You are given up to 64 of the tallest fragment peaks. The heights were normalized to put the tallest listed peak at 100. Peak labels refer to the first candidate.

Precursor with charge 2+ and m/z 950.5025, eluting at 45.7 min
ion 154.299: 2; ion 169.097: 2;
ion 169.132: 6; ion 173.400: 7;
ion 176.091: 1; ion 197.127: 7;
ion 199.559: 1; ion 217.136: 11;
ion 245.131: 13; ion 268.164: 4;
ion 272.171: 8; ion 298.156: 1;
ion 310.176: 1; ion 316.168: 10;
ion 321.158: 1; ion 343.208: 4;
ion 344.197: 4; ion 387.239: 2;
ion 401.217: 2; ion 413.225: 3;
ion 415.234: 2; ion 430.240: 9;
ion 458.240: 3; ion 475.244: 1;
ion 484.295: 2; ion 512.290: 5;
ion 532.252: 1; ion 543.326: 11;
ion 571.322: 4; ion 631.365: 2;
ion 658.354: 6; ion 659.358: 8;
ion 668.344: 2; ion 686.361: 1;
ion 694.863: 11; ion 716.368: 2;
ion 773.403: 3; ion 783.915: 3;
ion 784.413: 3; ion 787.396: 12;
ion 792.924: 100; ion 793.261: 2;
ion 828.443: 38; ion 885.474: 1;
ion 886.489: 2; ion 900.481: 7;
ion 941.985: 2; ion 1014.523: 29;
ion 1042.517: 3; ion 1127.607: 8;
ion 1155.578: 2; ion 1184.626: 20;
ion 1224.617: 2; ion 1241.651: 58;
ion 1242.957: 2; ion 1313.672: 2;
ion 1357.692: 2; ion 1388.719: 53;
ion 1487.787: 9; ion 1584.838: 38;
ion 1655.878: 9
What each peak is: y2 = 272.171; y3 = 343.208; y4 = 430.240; y5 = 543.326; y6 = 658.354; y7 = 787.396; y8 = 900.481; y9 = 1014.523; y10 = 1127.607; y11 = 1184.626; y12 = 1241.651; y13 = 1388.719; y13²⁺ = 694.863; y14 = 1487.787; y15 = 1584.838; y15²⁺ = 792.924; y16 = 1655.878; y16²⁺ = 828.443; b2 = 245.131; b3 = 316.168; b4 = 413.225; b5 = 512.290; b6 = 659.358; b8 = 773.403; b9 = 886.489; b13 = 1357.692; y12-NH3 = 1224.617; y15-H2O²⁺ = 783.915; y15-NH3²⁺ = 784.413; b3-H2O = 298.156; a2 = 217.136; a5 = 484.295; a6 = 631.365; precursor-NH3²⁺ = 941.985; internal-AP = 169.097; internal-PV-CO = 169.132; internal-PV = 197.127; internal-APV = 268.164; internal-PVF = 344.197; internal-PVFG = 401.217; internal-APVF = 415.234; internal-PVFGG = 458.240; internal-PVFGGI = 571.322
Likeliest peptide: MIAPVFGGINLEDISAPR 0.99
Mods: none
Calculated mass: 1898.9924 Da
Precursor error: -1.0 ppm
Bond coverage: 15 of 17
Species: Ferrimicrobium acidiphilum
Stretches of unproven order: M1-I2, P17-R18

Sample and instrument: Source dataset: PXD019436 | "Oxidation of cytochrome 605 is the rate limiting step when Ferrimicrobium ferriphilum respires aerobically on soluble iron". Organism of origin: Ferrimicrobium acidiphilum DSM 19497. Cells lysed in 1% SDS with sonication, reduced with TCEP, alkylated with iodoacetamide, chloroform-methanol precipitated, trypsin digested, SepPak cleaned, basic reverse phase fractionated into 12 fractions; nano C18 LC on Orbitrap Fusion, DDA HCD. Experimental condition: run type: fraction series; strain: DSM 19497; material: cells; fraction: basic reverse phase fraction 03. Digestion enzyme: trypsin. Setup: Orbitrap Fusion, HCD.